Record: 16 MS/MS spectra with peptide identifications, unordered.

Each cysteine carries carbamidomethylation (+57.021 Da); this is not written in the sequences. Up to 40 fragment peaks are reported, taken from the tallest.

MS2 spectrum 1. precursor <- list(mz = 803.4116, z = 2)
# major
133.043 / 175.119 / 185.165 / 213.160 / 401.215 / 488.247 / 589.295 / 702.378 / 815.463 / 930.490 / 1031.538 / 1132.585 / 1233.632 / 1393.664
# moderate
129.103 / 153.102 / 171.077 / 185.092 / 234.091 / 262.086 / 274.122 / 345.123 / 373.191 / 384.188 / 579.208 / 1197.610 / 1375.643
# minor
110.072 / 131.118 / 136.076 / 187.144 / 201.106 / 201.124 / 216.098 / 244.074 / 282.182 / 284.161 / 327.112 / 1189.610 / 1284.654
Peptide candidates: {"VLCTTTDILTSPER": "99%"}
Peak identities: Imm-C(cam) (133.043); y1 (175.119); internal SP (185.092); a2 (185.165); b2 (213.160); internal CT-CO (234.091); internal CT-H2O (244.074); internal CT (262.086); internal LC (274.122); b3 (373.191); y3-NH3 (384.188); y3 (401.215); y4 (488.247); y5 (589.295); y6 (702.378); y7 (815.463); y8 (930.490); y9 (1031.538); y10 (1132.585); y11 (1233.632); b12-H2O (1284.654); y12-H2O (1375.643); y12 (1393.664)

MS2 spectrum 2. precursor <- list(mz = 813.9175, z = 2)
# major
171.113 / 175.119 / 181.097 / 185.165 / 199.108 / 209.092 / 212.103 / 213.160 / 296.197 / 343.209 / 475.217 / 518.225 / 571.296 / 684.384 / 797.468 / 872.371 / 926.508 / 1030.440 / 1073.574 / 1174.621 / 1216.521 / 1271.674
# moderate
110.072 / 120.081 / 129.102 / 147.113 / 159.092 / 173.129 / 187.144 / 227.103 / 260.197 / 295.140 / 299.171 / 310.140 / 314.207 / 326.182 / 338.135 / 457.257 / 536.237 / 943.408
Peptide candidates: {"EPEPTFEILNNPAR": "90%"}
Peak identities: Imm-F (120.081); y1 (175.119); a2 (199.108); b2-H2O (209.092); internal NP (212.103); b2 (227.103); y3-NH3 (326.182); b3-H2O (338.135); y3 (343.209); y4 (457.257); internal EPTF (475.217); b5-H2O (536.237); y5 (571.296); y6 (684.384); y7 (797.468); y8 (926.508); y9 (1073.574); y10 (1174.621); y11 (1271.674)

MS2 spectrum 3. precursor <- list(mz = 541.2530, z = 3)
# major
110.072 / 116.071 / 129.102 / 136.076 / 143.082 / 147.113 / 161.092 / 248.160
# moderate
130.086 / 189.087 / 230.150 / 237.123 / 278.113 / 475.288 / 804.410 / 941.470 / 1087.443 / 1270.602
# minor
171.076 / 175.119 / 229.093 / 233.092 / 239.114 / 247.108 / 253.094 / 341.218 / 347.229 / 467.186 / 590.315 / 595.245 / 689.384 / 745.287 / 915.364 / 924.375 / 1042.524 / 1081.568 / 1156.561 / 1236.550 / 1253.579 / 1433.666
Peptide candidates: {"STYNNTHDVDGAVTK": "99%"}
Peak identities: Imm-H (110.072); y2-NH3^2 (116.071); y1-H2O (129.102); y1-NH3 (130.086); Imm-Y (136.076); y1 (147.113); a2 (161.092); b2-H2O (171.076); b2 (189.087); internal NN (229.093); y2-H2O (230.150); internal TH (239.114); y2 (248.160); internal HD (253.094); internal YN (278.113); y3 (347.229); b8^2 (467.186); y5 (475.288); y6 (590.315); y7 (689.384); y8 (804.410); b8-H2O (915.364); y9 (941.470); y10 (1042.524); y11 (1156.561); y12-NH3 (1253.579); y12 (1270.602); y13 (1433.666)

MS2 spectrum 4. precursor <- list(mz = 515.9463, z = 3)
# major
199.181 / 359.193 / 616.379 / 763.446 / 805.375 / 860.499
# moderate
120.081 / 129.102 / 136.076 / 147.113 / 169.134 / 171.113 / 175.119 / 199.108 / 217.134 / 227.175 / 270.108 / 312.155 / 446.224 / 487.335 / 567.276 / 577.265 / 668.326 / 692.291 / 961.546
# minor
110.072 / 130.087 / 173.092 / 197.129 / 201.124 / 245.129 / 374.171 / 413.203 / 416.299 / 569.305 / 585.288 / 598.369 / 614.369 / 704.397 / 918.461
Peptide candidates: {"TPVDTATPFEALKR": "99%"}
Peak identities: Imm-F (120.081); internal PV-CO (169.134); a2 (171.113); internal TA (173.092); y1 (175.119); internal PV (197.129); b2 (199.108); internal PF-CO (217.134); internal PF (245.129); internal PVD (312.155); internal PFE (374.171); b4 (413.203); y3 (416.299); y4 (487.335); b6-H2O (567.276); b6 (585.288); y5-H2O (598.369); y5 (616.379); b7-H2O (668.326); y6 (763.446); y7 (860.499); y8 (961.546)

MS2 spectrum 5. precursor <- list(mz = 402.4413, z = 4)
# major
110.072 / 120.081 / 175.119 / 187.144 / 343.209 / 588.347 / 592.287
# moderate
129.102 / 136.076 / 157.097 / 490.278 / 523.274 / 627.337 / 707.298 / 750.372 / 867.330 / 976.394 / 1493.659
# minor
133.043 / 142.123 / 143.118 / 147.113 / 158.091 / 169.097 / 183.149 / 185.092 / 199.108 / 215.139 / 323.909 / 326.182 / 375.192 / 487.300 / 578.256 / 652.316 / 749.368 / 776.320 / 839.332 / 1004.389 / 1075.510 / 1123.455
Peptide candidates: {"LYREEECHFPAR": "90%"}
Peak identities: Imm-H (110.072); Imm-F (120.081); Imm-C(cam) (133.043); Imm-Y (136.076); y1-NH3 (158.091); y1 (175.119); y3-NH3 (326.182); y3 (343.209); y4 (490.278); internal YREE (578.256); y5 (627.337); y11 (1493.659)

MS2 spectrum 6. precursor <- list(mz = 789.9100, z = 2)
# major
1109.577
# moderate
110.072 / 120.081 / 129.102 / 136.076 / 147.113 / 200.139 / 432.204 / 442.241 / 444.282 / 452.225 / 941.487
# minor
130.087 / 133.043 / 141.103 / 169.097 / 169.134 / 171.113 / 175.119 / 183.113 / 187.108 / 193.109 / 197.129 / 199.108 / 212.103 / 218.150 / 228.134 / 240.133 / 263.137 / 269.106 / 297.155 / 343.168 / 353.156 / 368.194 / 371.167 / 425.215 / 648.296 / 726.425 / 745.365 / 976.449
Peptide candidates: {"GGAGAGVPAPVALEPCR": "90%"}
Peak identities: Imm-C(cam) (133.043); internal PA-CO (141.103); internal PA (169.097); internal VP-CO (169.134); internal VA (171.113); y1 (175.119); internal VP (197.129); internal AGV (228.134); b6-H2O (353.156); b6 (371.167); y3 (432.204); b7-H2O (452.225); y6 (745.365); y8 (941.487); y10 (1109.577)

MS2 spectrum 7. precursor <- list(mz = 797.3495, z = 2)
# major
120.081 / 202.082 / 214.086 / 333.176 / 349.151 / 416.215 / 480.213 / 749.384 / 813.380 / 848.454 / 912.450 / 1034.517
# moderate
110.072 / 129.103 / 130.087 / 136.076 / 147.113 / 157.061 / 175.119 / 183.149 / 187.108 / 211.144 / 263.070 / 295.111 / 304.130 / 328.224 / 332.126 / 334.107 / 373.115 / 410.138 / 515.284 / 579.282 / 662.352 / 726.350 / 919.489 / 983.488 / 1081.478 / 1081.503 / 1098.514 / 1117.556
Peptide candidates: {"SNFM(+15.99)DAVSFVM(+15.99)GEK": "99%"}
Peak identities: Imm-F (120.081); y1-H2O (129.103); y1-NH3 (130.087); y1 (147.113); internal VS (187.108); b2 (202.082); internal M(+15.99)D (263.070); internal FM(+15.99) (295.111); b3-NH3 (332.126); y3 (333.176); internal M(+15.99)DA (334.107); b3 (349.151); internal FM(+15.99)D (410.138); y4-CH4SO (416.215); y4 (480.213); y5-CH4SO (515.284); y5 (579.282); y6-CH4SO (662.352); y6 (726.350); y7-CH4SO (749.384); y7 (813.380); y8-CH4SO (848.454); y8 (912.450); y9-CH4SO (919.489); y9 (983.488); y10-CH4SO (1034.517); y10-NH3 (1081.478); y10 (1098.514)

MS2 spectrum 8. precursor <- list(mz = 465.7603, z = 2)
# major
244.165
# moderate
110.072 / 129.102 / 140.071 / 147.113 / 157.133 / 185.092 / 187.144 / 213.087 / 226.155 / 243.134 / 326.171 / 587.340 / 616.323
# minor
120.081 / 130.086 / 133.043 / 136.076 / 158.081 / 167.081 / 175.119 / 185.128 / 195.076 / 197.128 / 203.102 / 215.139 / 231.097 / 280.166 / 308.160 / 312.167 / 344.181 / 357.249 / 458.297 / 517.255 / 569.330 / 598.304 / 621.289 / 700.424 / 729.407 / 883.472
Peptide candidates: {"ETLETIPK": "99%"}
Peak identities: y1-H2O (129.102); y1-NH3 (130.086); y1 (147.113); internal TL-CO (187.144); internal TL-H2O (197.128); a2 (203.102); b2-H2O (213.087); internal TL (215.139); y2-H2O (226.155); b2 (231.097); internal LE (243.134); y2 (244.165); b3-H2O (326.171); b3 (344.181); y3 (357.249); y4 (458.297); y5-H2O (569.330); y5 (587.340); y6 (700.424)

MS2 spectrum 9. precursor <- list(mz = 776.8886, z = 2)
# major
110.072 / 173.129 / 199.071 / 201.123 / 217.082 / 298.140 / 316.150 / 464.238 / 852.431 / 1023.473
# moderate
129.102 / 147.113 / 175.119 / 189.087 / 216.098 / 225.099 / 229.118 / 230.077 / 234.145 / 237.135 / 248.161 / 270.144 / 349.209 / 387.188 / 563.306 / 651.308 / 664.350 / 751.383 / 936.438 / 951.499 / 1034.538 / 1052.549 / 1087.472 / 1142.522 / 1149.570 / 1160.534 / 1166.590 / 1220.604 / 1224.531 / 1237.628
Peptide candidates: {"DTVANTVTSTVDTTK": "99%"}
Peak identities: y1-H2O (129.102); y1 (147.113); internal TV-CO (173.129); a2 (189.087); b2-H2O (199.071); internal TV (201.123); internal NT (216.098); b2 (217.082); y2 (248.161); b3-H2O (298.140); b3 (316.150); y3 (349.209); b4 (387.188); y4 (464.238); y5 (563.306); y6 (664.350); y7 (751.383); y8 (852.431); y9 (951.499); y10-H2O (1034.538); y10 (1052.549); y11-NH3 (1149.570); y11 (1166.590); y12-NH3 (1220.604); y12 (1237.628)

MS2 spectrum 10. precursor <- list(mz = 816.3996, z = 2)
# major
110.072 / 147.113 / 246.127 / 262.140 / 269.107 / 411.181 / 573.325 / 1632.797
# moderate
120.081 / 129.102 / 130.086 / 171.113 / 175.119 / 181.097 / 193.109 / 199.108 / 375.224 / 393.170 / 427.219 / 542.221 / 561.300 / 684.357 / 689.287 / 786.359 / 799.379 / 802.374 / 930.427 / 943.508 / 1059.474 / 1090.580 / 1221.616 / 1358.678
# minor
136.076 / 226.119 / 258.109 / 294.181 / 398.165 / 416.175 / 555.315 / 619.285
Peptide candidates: {"CLHMFLQEPTIDK": "99%"}
Peak identities: Imm-H (110.072); Imm-F (120.081); y1-H2O (129.102); y1-NH3 (130.086); y1 (147.113); internal PT-CO (171.113); internal PT-H2O (181.097); internal PT (199.108); a2 (246.127); internal QE (258.109); y2 (262.140); internal HM (269.107); y3 (375.224); b3-H2O (393.170); b3 (411.181); internal HMF (416.175); internal PTID (427.219); b4 (542.221); y5-H2O (555.315); y5 (573.325); y6-H2O (684.357); b5 (689.287); b6 (802.374); b7 (930.427); y8 (943.508); b8 (1059.474); y9 (1090.580); y10 (1221.616); y11 (1358.678)

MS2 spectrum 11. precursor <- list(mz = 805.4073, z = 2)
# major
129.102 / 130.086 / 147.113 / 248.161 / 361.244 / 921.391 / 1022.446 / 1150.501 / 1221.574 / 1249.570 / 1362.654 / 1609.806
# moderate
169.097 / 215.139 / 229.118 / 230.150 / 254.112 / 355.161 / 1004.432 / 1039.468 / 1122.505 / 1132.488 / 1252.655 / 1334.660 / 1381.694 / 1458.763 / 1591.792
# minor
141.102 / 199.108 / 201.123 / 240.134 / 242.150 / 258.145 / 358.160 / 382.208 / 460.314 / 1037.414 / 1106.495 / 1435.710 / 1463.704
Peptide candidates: {"LDEYREDTQVLTK": "99%"}
Protein match: Signal recognition particle subunit SRP68 (LOC118264235, A0A2H1WXZ3)
Peak identities: y1-H2O (129.102); y1-NH3 (130.086); y1 (147.113); a2 (201.123); internal LT (215.139); b2 (229.118); y2-H2O (230.150); y2 (248.161); b3 (358.160); y3 (361.244); y4 (460.314); b7 (921.391); b8-H2O (1004.432); b8 (1022.446); a9 (1122.505); b9-H2O (1132.488); b9 (1150.501); a10 (1221.574); b10 (1249.570); y10 (1252.655); a11 (1334.660); b11 (1362.654); y11 (1381.694); a12 (1435.710); b12 (1463.704); p (1609.806)

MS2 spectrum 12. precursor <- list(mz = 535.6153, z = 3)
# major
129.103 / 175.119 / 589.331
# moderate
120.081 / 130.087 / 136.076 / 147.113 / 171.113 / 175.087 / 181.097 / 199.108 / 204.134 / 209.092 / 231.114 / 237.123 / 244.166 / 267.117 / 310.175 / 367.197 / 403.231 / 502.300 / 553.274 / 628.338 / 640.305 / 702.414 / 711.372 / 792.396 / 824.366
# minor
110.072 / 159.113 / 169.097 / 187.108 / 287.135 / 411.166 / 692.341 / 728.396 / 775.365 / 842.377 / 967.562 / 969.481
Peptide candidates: {"IKEEQM(+15.99)QISVVER": "98%"}
Peak identities: y1 (175.119); y2-NH3 (287.135); y3 (403.231); y4 (502.300); y5 (589.331); y6 (702.414); b6-CH4SO (711.372); b6 (775.365)

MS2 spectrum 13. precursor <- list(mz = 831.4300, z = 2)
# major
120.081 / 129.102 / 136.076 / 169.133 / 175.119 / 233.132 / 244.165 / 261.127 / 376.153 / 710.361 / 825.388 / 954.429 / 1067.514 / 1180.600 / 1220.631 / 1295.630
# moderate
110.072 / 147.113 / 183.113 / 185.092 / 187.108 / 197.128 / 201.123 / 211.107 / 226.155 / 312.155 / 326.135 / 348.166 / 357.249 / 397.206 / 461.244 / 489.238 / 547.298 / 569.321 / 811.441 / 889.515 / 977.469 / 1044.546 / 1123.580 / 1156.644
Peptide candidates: {"QVDVPSM(+15.99)SGAFGILPK": "90%"}
Protein match: F-ATPase delta subunit (LOC118265206, A0A2H1VA11)
Peak identities: Imm-F (120.081); y1-H2O (129.102); y1 (147.113); b2-NH3 (211.107); y2-H2O (226.155); y2 (244.165); internal DVP (312.155); b3-NH3 (326.135); y3 (357.249); y9 (889.515); y11 (1123.580); y12 (1220.631)

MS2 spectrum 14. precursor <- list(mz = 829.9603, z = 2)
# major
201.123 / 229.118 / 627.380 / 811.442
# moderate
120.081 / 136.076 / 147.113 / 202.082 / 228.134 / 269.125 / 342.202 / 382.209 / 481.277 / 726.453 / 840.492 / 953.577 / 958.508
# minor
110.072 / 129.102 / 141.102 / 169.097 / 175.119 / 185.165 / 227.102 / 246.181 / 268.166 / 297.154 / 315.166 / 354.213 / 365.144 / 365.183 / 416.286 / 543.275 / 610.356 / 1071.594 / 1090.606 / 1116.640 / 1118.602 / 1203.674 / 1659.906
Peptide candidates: {"DIINSYINVPNGLVK": "99%"}
Peak identities: y1-H2O (129.102); Imm-Y (136.076); y1 (147.113); a2 (201.123); internal NS (202.082); internal IN (228.134); b2 (229.118); y2 (246.181); internal PNG (269.125); internal INS-H2O (297.154); internal INS (315.166); b3 (342.202); internal NSY (365.144); internal PNGL (382.209); y4 (416.286); internal PNGLV (481.277); b5 (543.275); y6-NH3 (610.356); y6 (627.380); y7 (726.453); y8 (840.492); y9 (953.577); y10 (1116.640); y11 (1203.674)

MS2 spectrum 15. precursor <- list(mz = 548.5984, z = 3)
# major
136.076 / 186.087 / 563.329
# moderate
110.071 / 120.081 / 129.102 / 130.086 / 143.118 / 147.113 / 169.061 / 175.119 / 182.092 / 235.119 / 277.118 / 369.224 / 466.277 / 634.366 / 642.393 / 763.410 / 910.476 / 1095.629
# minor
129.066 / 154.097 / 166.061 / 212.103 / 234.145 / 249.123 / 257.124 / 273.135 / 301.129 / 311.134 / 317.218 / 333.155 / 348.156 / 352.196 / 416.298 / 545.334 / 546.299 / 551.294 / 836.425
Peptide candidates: {"DPHYPYDNPELKR": "90%"}
Peak identities: Imm-H (110.071); Imm-Y (136.076); y1 (175.119); y3 (416.298); y4 (545.334); y5 (642.393)

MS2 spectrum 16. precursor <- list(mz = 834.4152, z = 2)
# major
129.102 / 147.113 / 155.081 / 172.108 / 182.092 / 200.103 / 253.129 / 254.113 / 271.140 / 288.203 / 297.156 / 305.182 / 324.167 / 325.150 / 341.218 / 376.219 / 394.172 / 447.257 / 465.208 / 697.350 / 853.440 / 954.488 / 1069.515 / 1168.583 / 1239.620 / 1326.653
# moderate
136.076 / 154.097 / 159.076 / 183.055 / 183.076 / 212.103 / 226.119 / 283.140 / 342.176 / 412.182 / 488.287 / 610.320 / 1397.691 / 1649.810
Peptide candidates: {"QAAASAVDTGVSYAASAK": "99%"}
Peak identities: y1-H2O (129.102); Imm-Y (136.076); y1 (147.113); internal AS (159.076); a2 (172.108); b2-H2O (182.092); b2-NH3 (183.076); b2 (200.103); b3-H2O (253.129); b3-NH3 (254.113); b3 (271.140); y3 (305.182); b4-H2O (324.167); b4-NH3 (325.150); b4 (342.176); y4 (376.219); b5-NH3 (412.182); y5 (447.257); y6 (610.320); y7 (697.350); y9 (853.440); y10 (954.488); y11 (1069.515); y12 (1168.583); y13 (1239.620); y14 (1326.653); y15 (1397.691)

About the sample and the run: Organisms in this study: Spodoptera frugiperda and Trichoplusia ni. Enzyme: trypsin. Processing: isotope clusters collapsed and converted to charge 1; other peaks left as measured.